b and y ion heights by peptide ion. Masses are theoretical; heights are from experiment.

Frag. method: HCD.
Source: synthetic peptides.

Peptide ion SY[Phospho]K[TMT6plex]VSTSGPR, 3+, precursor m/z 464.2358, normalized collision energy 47
703.373:80 [y7]
688.327:340 [b3]
604.305:1000 [y6]
560.268:90 [b8++]
517.273:560 [y5]
416.225:580 [y4]
344.667:410 [b3++]
331.069:800 [b2]
329.193:290 [y3]
272.172:170 [y2]
175.119:430 [y1]

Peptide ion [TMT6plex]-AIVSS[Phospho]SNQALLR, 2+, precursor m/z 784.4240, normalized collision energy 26
1393.729:50 [b11]
1280.645:50 [b10]
1267.641:50 [y11]
1167.561:50 [b9]
1154.557:100 [y10]
1096.524:50 [b8]
1055.488:60 [y9]
968.456:60 [y8]
801.458:520 [y7]
714.426:130 [y6]
600.392:290 [b4]
513.360:730 [b3]
472.324:190 [y4]
414.291:1000 [b2]
401.287:140 [y3]
301.207:960 [b1]
288.203:140 [y2]
175.119:630 [y1]

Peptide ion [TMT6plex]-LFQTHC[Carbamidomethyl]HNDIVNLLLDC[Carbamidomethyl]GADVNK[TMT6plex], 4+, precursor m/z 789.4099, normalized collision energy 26
1220.614:50 [y9]
1107.530:140 [y8]
1082.065:200 [b16++]
1024.551:190 [b15++]
992.503:90 [y7]
968.009:560 [b14++]
911.467:660 [b13++]
856.084:230 [b20+++]
854.925:530 [b12++]
832.473:270 [y6]
817.742:50 [b19+++]
797.904:250 [b11++]
794.063:70 [b18+++]
775.451:100 [y5]
775.056:40 [b17+++]
748.369:160 [b10++]
721.712:240 [b16+++]
704.414:440 [y4]
691.827:100 [b9++]
683.370:50 [b15+++]
645.675:200 [b14+++]
634.314:20 [b8++]
610.811:50 [y9++]
607.980:550 [b13+++]
589.387:320 [y3]
570.286:550 [b12+++]
554.269:40 [y8++]
532.271:30 [b11+++]
496.755:50 [y7++]
490.323:1000 [b2]
376.276:200 [y1]

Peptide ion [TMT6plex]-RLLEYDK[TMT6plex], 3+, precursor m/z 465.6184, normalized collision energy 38
1019.572:90 [b6]
1009.577:30 [y6]
904.545:30 [b5]
896.493:40 [y5]
783.409:130 [y4]
741.482:80 [b4]
654.366:540 [y3]
612.439:40 [b3]
510.290:920 [b6++]
499.355:30 [b2]
491.303:840 [y2]
452.776:90 [b5++]
386.271:90 [b1]
376.276:1000 [y1]
371.245:450 [b4++]
327.687:50 [y3++]
306.723:90 [b3++]
250.181:50 [b2++]
193.639:180 [b1++]